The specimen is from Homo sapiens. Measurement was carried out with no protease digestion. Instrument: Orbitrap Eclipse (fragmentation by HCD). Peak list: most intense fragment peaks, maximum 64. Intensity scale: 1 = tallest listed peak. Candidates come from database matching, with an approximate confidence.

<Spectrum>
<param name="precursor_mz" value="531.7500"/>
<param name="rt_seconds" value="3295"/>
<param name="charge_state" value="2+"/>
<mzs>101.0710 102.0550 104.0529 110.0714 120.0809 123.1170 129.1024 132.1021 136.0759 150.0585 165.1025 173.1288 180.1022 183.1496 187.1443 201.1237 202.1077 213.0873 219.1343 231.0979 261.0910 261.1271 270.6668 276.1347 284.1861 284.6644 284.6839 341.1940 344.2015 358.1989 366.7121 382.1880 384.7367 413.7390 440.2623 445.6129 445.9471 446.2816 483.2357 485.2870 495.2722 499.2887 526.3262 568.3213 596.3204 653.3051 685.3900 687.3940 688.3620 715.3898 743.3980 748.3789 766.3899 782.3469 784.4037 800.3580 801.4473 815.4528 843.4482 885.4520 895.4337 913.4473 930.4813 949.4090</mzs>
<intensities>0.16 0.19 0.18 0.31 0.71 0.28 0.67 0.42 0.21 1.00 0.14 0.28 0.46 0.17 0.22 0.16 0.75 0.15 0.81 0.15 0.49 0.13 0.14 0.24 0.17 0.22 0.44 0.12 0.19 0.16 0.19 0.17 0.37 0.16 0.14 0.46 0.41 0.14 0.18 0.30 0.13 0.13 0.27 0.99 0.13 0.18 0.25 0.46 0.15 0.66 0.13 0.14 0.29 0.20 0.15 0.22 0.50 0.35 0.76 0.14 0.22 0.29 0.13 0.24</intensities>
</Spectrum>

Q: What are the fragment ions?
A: y1+ = 150.0585 | y8+ = 949.4090 | b4+ = 495.2722 | b5+ = 596.3204 | b7+ = 784.4037 | b8+ = 913.4473 | y2-H2O+ = 261.0910 | b7-H2O+ = 766.3899 | b8-H2O+ = 895.4337 | a2+ = 183.1496 | a8+ = 885.4520 | internal PFH = 382.1880 | internal PFHT = 483.2357 | imm E = 102.0550 | imm M = 104.0529 | imm H = 110.0714 | imm F = 120.0809

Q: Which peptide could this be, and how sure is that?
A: LPFHTSTEM
Match confidence: almost certain, 99%
Probably mixed in: SPRVQFQSL/2 at m/z 531.29, with y1+ = 132.1021 | y2+ = 219.1343 | b3+ = 341.1940 | b4+ = 440.2623 | b5+ = 568.3213 | b6+ = 715.3898 | b7+ = 843.4482 | b8+ = 930.4813